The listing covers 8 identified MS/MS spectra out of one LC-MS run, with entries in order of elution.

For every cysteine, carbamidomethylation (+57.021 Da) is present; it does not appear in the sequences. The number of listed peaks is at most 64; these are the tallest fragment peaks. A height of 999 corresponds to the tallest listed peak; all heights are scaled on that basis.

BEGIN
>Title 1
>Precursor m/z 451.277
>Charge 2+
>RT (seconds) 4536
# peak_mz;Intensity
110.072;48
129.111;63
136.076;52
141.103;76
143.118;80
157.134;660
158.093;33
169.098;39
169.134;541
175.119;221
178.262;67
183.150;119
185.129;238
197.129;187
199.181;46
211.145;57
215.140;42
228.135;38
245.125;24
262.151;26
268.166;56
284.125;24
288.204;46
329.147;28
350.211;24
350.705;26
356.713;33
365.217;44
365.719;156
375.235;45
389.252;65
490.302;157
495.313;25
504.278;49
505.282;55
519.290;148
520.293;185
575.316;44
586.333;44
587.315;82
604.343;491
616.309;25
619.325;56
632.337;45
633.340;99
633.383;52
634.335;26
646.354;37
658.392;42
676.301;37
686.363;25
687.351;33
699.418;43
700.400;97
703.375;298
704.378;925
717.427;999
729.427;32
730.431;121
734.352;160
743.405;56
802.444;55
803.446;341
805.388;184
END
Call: AILNTTLR
Match probability: 99%
Monoisotopic mass: 900.5393 Da | Species: Rhizobium etli | Order taken from the database: A1-I2
Peak labels:
717.427	y6
157.134	a2
604.343	y5
185.129	b2
175.119	y1
490.302	y4
700.400	y6-NH3
587.315	y5-NH3
389.252	y3
288.204	y2
586.333	y5-H2O
699.418	y6-H2O
158.093	y1-NH3
350.705	y6-NH3++
350.211	y6-H2O++

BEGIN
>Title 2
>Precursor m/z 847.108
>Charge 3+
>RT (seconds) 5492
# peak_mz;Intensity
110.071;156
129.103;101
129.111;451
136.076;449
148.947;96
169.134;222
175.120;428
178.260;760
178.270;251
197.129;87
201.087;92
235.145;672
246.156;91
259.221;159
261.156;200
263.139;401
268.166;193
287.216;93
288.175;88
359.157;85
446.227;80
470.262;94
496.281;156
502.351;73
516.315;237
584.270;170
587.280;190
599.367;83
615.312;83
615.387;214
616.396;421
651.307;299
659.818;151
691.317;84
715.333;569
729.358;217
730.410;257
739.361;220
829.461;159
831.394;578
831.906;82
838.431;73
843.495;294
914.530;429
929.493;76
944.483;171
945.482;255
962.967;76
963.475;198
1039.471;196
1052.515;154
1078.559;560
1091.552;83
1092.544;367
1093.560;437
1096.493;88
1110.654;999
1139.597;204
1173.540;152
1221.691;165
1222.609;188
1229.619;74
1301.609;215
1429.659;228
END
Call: VYAGPNHPHEAQQPVALDVAALNK
Match probability: 90%
Monoisotopic mass: 2538.2979 Da | Species: Rhizobium etli | Order taken from the database: V1-Y2, A3-H7, P8-A11, P14-V15, A20-L22, N23-K24
Peak labels:
1110.654	y11
235.145	a2
715.333	b13++
136.076	imm(Y)
914.530	y9
263.139	b2
651.307	b12++
843.495	y8
730.410	y7
516.315	y5
1429.659	b13
169.134	int. PV-CO
739.361	b7
1301.609	b12
615.387	y6
261.156	y2
268.166	int. PVA
587.280	b11++
1221.691	y12-NH3
110.071	imm(H)
496.281	int. PVALD
1173.540	b11
129.103	y1-H2O
201.087	int. EA
197.129	int. PV
691.317	int. PHEAQQ
962.967	b18++

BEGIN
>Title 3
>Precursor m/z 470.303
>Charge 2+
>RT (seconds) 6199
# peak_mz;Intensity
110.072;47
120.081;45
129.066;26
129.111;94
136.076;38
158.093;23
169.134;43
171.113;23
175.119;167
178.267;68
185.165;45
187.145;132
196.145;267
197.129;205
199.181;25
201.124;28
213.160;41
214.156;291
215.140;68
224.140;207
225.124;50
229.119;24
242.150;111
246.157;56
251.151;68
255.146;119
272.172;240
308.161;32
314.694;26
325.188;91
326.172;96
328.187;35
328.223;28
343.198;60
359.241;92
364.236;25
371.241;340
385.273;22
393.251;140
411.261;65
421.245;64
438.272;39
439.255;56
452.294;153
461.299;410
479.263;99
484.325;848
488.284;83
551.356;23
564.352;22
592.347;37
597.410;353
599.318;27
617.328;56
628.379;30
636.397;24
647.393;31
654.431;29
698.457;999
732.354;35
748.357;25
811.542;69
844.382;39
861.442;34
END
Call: QLTIIVPR
Match probability: 99%
Monoisotopic mass: 938.5913 Da | Species: Rhizobium etli | Order taken from the database: none
Peak labels:
698.457	y6
484.325	y4
461.299	precursor-H2O++
597.410	y5
371.241	y3
214.156	a2
272.172	y2
224.140	b2-H2O
197.129	int. VP
175.119	y1
187.145	int. LT-CO
255.146	y2-NH3
242.150	b2
326.172	b3-NH3
325.188	b3-H2O
811.542	y7
215.140	int. LT
343.198	b3
439.255	b4-NH3
225.124	b2-NH3
185.165	int. IV-CO
169.134	int. VP-CO
213.160	int. IV
438.272	b4-H2O
328.223	int. LTI
551.356	b5-H2O
158.093	y1-NH3
Apparently also in the isolation window: LHLDISDEELAR, charge 3, m/z 470.91; its peaks: y2 246.157, b2 251.151, y3 359.241, b3 364.236, b4 479.263, y4 488.284, b5 592.347, y5 617.328, y6 732.354

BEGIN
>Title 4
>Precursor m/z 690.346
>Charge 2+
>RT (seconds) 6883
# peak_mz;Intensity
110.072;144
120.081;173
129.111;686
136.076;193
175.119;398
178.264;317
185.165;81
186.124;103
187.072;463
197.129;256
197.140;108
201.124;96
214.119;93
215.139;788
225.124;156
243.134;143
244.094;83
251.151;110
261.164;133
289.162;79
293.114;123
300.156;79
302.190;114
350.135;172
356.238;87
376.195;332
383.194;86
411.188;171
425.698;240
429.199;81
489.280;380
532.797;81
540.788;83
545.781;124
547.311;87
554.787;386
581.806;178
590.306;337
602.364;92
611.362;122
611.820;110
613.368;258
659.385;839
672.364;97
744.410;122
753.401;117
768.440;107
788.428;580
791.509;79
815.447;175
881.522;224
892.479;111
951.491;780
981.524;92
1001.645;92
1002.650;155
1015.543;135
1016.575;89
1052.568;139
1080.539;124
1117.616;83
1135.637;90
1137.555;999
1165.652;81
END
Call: EIGEYEGLLSNR
Match probability: 99%
Monoisotopic mass: 1378.6729 Da | Species: Rhizobium etli | Order taken from the database: E1-I2
Peak labels:
1137.555	y10
659.385	y6
215.139	a2
951.491	y8
788.428	y7
187.072	int. GE
175.119	y1
489.280	y4
376.195	y3
136.076	imm(Y)
350.135	int. GEY
411.188	b4-H2O
225.124	b2-H2O
243.134	b2
1080.539	y9
293.114	int. EY
201.124	int. LS
602.364	y5
429.199	b4
289.162	y2
300.156	b3

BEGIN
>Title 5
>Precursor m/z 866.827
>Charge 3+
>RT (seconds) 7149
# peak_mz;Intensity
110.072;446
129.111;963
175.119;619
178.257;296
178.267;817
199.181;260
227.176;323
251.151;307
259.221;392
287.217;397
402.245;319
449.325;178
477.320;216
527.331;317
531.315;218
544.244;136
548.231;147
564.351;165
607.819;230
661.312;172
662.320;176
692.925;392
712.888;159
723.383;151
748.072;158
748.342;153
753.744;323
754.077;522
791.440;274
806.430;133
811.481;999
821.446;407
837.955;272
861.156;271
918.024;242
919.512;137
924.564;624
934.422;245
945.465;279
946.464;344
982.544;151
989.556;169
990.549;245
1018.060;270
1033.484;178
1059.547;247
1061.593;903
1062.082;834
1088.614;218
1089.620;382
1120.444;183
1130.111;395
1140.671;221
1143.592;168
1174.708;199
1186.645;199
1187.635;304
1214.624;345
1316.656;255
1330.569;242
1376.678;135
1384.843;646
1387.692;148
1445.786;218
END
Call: LILHSAEGQGHAPLLHLGNIPAAIR
Match probability: 99%
Monoisotopic mass: 2597.4554 Da | Species: Rhizobium etli | Order taken from the database: Q9-H11, P13-L14, G18-I20, P21-I24
Peak labels:
811.481	y8
1384.843	y13
924.564	y9
175.119	y1
754.077	y22+++ isotope
110.072	imm(H)
821.446	b8
1130.111	y22++
692.925	y13++
1214.624	b12
753.744	y22+++
227.176	b2
527.331	y5
251.151	int. LH
791.440	y23+++
837.955	b16++
861.156	precursor-NH3+++
1018.060	y20++
199.181	a2
918.024	y18++
607.819	b12++
531.315	y10++
477.320	b4
1174.708	y11
1186.645	y23++
449.325	a4
1143.592	b11
564.351	b5
712.888	b14++
982.544	y19++

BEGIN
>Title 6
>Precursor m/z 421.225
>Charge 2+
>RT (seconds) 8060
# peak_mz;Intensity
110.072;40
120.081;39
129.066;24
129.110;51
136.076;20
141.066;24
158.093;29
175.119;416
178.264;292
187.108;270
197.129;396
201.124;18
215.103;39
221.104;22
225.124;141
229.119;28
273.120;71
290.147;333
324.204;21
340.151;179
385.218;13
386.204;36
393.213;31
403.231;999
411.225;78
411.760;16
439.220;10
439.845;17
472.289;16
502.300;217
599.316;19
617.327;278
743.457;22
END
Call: [Gln->pyro-Glu]-QLDVLDR
Match probability: 99%
Monoisotopic mass: 840.4341 Da | Species: Rhizobium etli | Order taken from the database: Q1-L2
Peak labels:
403.231	y3
175.119	y1
197.129	a2
290.147	y2
617.327	y5
187.108	int. DV-CO
502.300	y4
340.151	b3
225.124	b2
411.225	a4
273.120	y2-NH3
215.103	int. DV
386.204	y3-NH3
158.093	y1-NH3
229.119	int. LD
599.316	y5-H2O
201.124	int. LD-CO
385.218	y3-H2O
439.220	b4

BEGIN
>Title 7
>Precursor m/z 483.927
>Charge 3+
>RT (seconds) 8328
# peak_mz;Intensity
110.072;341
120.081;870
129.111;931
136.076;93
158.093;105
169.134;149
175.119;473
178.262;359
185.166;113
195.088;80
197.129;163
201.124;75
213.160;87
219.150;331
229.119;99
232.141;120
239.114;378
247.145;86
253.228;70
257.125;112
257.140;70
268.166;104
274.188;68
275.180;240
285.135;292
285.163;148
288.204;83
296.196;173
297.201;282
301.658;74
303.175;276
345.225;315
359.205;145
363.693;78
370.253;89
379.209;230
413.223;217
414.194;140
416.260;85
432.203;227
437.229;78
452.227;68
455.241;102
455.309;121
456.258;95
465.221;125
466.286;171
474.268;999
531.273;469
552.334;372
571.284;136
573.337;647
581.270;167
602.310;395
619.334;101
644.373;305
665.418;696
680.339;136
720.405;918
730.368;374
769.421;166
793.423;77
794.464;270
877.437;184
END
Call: HFFVAQFVEAVR
Match probability: 99%
Monoisotopic mass: 1448.7565 Da | Species: Rhizobium etli | Order taken from the database: H1-F2
Peak labels:
474.268	y4
720.405	y6
120.081	imm(F)
573.337	y5
175.119	y1
531.273	b4
602.310	b5
730.368	b6
110.072	imm(H)
219.150	int. FV-CO
345.225	y3
285.135	b2
432.203	b3
877.437	b7
414.194	b3-H2O
158.093	y1-NH3
229.119	int. VE
456.258	y4-H2O
247.145	int. FV
201.124	int. VE-CO
301.658	b5++
257.140	a2
274.188	y2

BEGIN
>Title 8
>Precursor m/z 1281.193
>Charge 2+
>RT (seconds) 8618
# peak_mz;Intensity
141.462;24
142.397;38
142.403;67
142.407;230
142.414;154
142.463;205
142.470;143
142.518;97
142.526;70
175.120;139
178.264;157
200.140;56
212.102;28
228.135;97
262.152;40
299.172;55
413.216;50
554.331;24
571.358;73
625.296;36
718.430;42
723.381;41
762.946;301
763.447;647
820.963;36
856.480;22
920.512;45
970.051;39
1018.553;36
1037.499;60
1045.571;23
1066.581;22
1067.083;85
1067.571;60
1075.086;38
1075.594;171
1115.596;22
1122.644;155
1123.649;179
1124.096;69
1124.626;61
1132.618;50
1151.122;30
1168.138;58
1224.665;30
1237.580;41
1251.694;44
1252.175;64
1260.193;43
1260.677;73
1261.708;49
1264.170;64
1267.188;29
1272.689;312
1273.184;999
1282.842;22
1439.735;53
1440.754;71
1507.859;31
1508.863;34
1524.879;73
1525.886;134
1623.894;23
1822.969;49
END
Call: NLANPNVGAADFVRPGHIFPLVSR
Match probability: 90%
Monoisotopic mass: 2560.3663 Da | Order taken from the database: N1-L2, P5-V7, G8-D11, F12-R14, P15-I18, P20-V22
Peak labels:
1272.689	precursor-NH3++
762.946	y13++
1123.649	y10 isotope
1122.644	y10
175.120	y1
228.135	b2
571.358	y5
1524.879	y13
1037.499	b11
200.140	a2
299.172	b3
1439.735	b14
413.216	b4
718.430	y6
723.381	b7
262.152	y2
1075.086	y20++
1508.863	y13-NH3 isotope
1507.859	y13-NH3
554.331	y5-NH3
1066.581	y20-NH3++

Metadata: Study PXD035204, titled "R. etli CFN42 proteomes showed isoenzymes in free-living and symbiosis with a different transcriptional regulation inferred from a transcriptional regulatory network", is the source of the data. The specimen is from Rhizobium etli CFN 42. Comparative proteomics of Rhizobium etli CFN42 grown free-living for 6 h in ammonium-succinate minimal medium versus bacteroids isolated from Phaseolus vulgaris nodules at 18 days post-inoculation. Protein profiles were used to identify condition-specific isoenzymes and to infer transcriptional regulatory networks for each state. Recorded for this sample: strain: CFN42; material: free-living cells; setting: free-living culture; time: 6 h growth; medium: minimal medium with ammonium chloride and succinate. The proteins were cleaved with trypsin. Instrument = LTQ; fragmentation = HCD.